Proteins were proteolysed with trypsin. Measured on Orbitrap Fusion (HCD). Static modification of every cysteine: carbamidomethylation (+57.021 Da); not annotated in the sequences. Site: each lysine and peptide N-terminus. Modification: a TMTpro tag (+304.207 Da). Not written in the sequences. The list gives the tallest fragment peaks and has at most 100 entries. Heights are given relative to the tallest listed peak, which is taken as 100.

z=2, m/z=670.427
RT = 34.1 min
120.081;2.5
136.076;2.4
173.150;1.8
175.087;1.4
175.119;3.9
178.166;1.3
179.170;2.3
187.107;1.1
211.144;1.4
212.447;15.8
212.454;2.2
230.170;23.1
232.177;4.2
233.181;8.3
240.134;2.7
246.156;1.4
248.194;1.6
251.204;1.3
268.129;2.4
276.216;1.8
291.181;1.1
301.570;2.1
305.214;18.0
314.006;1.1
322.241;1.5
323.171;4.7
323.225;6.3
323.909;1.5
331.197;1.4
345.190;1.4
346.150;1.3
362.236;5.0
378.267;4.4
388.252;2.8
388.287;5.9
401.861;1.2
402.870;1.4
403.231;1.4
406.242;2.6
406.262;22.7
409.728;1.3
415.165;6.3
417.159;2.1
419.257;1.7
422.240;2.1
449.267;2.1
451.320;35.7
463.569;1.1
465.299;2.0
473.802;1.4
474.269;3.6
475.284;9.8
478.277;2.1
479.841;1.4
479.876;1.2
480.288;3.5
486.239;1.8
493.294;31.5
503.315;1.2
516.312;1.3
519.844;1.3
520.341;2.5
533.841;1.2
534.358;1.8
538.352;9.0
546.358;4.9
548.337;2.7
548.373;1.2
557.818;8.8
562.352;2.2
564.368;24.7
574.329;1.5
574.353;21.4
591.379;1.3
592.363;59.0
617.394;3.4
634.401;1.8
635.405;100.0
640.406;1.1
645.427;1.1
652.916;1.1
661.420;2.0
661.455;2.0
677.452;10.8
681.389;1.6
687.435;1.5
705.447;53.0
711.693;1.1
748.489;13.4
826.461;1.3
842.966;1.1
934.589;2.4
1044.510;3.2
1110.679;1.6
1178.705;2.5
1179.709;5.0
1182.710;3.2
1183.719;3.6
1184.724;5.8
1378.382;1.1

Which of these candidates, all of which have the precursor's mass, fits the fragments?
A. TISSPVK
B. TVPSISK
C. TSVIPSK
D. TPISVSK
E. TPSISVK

Candidate C.

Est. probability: 0.98
Labelled peaks:
451.320	y1
538.352	y2
635.405	y3
748.489	y4
934.589	y6
406.262	b1
493.294	b2
592.363	b3
705.447	b4
520.341	y2-H2O
617.394	y3-H2O
475.284	b2-H2O
574.353	b3-H2O
687.435	b4-H2O
378.267	a1
465.299	a2
564.368	a3
677.452	a4
661.420	precursor-H2O(2+)
187.107	int. SV
211.144	int. IP
305.214	cleaved tag